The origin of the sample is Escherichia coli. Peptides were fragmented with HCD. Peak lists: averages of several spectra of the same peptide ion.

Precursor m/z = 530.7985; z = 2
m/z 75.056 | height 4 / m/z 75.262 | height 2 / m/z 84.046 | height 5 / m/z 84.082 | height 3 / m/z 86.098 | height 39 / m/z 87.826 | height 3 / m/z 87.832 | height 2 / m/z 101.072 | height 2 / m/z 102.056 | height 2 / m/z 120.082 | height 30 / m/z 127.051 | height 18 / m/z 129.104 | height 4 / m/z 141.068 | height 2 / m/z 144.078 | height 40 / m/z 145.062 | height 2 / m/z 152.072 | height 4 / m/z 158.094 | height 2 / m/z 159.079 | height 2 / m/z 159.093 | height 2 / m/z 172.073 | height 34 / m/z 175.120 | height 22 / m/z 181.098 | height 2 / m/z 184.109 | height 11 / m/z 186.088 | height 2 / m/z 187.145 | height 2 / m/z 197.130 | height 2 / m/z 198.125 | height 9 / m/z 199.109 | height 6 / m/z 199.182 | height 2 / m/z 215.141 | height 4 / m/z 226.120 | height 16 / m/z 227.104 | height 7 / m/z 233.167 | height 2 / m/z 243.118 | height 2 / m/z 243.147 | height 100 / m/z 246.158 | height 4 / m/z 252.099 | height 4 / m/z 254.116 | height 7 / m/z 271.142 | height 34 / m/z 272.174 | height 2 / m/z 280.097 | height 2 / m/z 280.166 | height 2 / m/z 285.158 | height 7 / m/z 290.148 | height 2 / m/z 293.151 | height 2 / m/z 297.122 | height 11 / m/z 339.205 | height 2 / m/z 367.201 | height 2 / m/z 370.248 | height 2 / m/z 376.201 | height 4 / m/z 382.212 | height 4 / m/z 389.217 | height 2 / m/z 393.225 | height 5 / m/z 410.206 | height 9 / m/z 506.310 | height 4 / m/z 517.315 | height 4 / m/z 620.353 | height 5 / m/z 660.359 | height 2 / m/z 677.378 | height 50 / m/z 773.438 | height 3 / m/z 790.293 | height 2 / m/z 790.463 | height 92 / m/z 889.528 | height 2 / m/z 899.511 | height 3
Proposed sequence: [Carbamidomethyl]-NVIGNIFAR
ID confidence: firm
Modifications: carbamidomethylation on the N-terminus
Elemental formula: C47H77N15O13
Share of listed intensity explained: 73%
Cleavages seen: 8 of 8
Order taken from the database: none
Ion assignments: y1 = 175.120; y2 = 246.158; y3 = 393.225; y4 = 506.310; y5 = 620.353; y6 = 677.378; y7 = 790.463; y8 = 889.528; b1 = 172.073; b2 = 271.142; y1-NH3 = 158.094; y3-NH3 = 376.201; y7-NH3 = 773.438; b2-NH3 = 254.116; b3-NH3 = 367.201; a1 = 144.078; a2 = 243.147; int(IGN) = 285.158; immonium L/I = 86.098; immonium F = 120.082